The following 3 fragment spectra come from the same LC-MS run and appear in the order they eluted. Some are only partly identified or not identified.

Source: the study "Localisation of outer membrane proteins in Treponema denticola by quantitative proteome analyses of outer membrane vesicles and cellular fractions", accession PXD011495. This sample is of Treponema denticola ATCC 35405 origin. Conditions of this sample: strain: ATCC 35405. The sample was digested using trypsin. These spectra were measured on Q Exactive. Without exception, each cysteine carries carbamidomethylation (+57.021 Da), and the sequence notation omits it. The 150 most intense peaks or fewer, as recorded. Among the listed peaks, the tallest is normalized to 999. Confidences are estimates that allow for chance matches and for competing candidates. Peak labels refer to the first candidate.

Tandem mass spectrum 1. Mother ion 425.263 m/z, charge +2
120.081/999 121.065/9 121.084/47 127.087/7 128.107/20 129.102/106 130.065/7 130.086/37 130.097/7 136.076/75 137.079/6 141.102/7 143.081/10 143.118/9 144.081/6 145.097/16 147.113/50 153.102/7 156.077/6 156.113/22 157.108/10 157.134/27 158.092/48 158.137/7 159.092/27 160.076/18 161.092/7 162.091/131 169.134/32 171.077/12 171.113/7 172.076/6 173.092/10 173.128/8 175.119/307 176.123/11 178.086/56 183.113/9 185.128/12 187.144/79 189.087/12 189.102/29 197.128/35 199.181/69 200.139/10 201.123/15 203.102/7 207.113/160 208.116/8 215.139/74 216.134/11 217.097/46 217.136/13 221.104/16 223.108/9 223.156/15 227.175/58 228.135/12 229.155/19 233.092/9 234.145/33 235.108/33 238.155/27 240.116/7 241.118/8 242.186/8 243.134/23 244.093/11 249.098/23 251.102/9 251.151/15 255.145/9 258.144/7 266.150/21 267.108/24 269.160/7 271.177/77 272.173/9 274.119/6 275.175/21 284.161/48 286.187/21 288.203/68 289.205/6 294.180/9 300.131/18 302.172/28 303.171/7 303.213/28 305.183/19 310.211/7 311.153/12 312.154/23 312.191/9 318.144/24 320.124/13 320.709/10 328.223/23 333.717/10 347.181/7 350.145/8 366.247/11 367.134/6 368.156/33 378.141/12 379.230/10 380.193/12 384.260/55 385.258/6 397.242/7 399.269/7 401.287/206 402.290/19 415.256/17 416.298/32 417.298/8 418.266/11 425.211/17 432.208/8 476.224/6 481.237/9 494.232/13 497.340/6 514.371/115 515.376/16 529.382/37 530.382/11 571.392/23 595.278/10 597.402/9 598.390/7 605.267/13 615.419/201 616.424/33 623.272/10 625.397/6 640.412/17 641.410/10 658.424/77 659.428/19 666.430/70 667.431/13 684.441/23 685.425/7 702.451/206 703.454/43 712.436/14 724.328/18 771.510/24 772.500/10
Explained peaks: imm. F 120.08, imm. F isotope 121.08, y1-H2O 157.11, y1-NH3 158.09, internal ST-CO 161.09, internal ST-H2O 171.08, y1 175.12, y1 isotope 176.12, internal TI-CO 187.14, internal ST 189.09, internal TI-H2O 197.13, internal IL-CO 199.18, a2 207.11, a2 isotope 208.12, internal TI 215.14, b2-H2O 217.10, internal IL 227.18, b2 235.11, y2-NH3 271.18, internal STI-H2O 284.16, y2 288.20, y2 isotope 289.21, internal STI 302.17, internal TIL-H2O 310.21, b3-H2O 318.14, internal TIL 328.22, y3-NH3 384.26, y3 401.29, y3 isotope 402.29, internal STIL 415.26, y4-NH3 497.34, y4 514.37, y4 isotope 515.38, y5-H2O 597.40, y5-NH3 598.39, y5 615.42, y5 isotope 616.42, y6-H2O 684.44, y6-NH3 685.43, y6 702.45, y6 isotope 703.45
Top candidate: FSTILLR
How sure: 98%
Runners-up: nothing close
Modifications: none
Monoisotopic mass: 848.5120 Da
From protein: Uncharacterized protein (TDE_2684, Q73J91)
Organism: Treponema denticola
Measured neutral mass: 848.511 Da
Residues the ladder does not order: none

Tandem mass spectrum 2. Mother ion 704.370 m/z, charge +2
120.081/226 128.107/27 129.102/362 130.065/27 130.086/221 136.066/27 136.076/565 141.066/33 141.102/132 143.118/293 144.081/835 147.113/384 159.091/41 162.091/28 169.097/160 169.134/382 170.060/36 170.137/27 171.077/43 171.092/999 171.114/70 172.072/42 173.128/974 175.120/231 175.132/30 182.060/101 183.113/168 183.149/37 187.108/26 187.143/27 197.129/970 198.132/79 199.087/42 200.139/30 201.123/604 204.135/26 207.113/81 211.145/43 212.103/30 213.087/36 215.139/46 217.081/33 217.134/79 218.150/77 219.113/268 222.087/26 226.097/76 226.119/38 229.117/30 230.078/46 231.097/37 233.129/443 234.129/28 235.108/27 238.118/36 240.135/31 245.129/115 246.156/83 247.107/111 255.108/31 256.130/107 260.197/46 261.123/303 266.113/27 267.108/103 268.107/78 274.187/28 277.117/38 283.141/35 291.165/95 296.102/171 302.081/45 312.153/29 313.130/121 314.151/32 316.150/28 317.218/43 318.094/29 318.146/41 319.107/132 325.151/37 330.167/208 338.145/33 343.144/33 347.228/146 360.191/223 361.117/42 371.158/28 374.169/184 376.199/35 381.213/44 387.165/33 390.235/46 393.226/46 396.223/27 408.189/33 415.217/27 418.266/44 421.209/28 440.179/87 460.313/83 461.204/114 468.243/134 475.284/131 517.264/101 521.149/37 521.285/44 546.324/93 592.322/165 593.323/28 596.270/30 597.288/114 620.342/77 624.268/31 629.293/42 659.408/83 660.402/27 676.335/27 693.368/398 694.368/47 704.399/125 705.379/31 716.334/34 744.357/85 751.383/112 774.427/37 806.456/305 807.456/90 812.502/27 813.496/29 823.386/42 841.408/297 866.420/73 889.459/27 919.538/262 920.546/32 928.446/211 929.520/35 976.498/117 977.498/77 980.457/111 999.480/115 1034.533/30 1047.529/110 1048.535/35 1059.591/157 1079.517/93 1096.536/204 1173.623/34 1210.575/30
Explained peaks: imm. F 120.08, a2 143.12, b2 171.11, y1 175.12, y2 246.16, b4-NH3 325.15, y3-NH3 376.20, y3 393.23, y4 521.29, y5 592.32, y5 isotope 593.32, y6 693.37, y6 isotope 694.37, y7 806.46, y7 isotope 807.46, y8 919.54, y8 isotope 920.55, y10-CH4SO 1059.59
Top candidate: GINGM[Oxidation]LLTAQFAR
How sure: 90%
Runners-up: nothing close
Modifications: oxidation on M5
Monoisotopic mass: 1406.7340 Da
From protein: CTP synthase (pyrG, Q73J84)
Organism: Treponema denticola
Measured neutral mass: 1406.725 Da
Residues the ladder does not order: G1-I2, N3-M5
Likely co-fragmented peptide: SLEVNDMCLSIK (2+, m/z 704.84): y1 147.11, b2 201.12, y2 260.20, b3 330.17, y3 347.23, y4 460.31, y5 620.34, y6 751.38, y8 980.46

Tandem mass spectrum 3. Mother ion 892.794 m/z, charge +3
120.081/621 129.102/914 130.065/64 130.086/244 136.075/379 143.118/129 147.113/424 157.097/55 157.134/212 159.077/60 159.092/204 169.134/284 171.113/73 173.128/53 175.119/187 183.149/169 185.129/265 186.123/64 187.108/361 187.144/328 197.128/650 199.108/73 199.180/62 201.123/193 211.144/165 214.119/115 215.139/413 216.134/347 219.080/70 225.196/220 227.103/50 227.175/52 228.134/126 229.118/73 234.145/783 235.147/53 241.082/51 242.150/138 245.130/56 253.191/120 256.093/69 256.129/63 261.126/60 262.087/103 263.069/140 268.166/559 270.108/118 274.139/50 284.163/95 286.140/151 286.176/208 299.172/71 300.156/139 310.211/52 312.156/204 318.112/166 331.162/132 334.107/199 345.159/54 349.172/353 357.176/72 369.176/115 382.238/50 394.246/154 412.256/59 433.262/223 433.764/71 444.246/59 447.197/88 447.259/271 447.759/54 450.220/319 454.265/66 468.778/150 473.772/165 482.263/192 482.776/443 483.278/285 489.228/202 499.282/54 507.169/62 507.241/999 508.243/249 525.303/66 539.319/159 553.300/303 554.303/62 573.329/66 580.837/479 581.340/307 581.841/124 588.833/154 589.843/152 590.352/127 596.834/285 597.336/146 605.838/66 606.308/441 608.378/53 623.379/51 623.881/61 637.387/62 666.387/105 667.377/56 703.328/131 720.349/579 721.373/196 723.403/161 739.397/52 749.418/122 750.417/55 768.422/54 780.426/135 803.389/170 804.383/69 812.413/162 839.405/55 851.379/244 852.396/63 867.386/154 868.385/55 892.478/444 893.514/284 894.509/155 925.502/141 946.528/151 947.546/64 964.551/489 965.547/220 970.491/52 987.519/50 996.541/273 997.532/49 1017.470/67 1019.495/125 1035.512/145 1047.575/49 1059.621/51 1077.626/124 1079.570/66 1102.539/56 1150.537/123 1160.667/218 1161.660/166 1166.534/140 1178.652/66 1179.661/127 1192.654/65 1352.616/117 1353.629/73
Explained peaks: none made
Top candidate: unassigned
Measured neutral mass: 2675.360 Da